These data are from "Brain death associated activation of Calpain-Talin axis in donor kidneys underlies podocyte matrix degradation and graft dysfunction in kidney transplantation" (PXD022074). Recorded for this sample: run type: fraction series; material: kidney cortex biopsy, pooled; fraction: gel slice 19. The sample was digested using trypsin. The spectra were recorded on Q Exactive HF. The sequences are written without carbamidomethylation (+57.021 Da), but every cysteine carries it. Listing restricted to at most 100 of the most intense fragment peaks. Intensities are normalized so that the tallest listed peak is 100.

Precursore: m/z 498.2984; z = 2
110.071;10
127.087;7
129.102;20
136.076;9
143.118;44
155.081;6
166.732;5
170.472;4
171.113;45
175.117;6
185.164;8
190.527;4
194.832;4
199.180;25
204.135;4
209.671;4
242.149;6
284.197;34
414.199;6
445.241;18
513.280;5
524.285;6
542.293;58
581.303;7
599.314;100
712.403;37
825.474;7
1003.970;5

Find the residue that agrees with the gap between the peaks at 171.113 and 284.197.
Subtraction gives 113.084, which matches the residue mass of leucine or isoleucine (L/I) (113.084).

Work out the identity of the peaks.
mz,ion
127.087,internal-GP-CO
129.102,y1-H2O
143.118,a2
155.081,internal-GP
171.113,b2
204.135,y2
284.197,b3
445.241,y5
524.285,y6-H2O
542.293,y6
581.303,y7-H2O
599.314,y7
712.403,y8
825.474,y9

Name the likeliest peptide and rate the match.
#1 AVILGPPGSGK | confident, 99%

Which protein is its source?
Adenylate kinase 4, mitochondrial (AK4, P27144), residues 8 to 18.

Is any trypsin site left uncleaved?
No site was missed.